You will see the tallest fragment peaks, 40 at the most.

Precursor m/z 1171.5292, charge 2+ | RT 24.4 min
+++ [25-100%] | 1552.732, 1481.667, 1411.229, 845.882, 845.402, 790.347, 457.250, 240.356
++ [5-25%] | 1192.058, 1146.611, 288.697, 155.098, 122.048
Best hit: GYMTTVHAYTGDQMTLDGPQR
P(correct): 0.60
Observed mass: 2341.044 Da
Fragment annotation: y4+ = 457.250, b7+ = 790.347, y15++ = 845.402, y13+ = 1481.667, y14+ = 1552.732

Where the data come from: Taxonomy: Eubacterium maltosivorans. Sample conditions: material: cells; medium: basal medium with 2.5 g/L peptone and 2.5 g/L yeast extract; time: late exponential phase. For digestion, trypsin was used. Measured on Orbitrap Exploris 480 (HCD).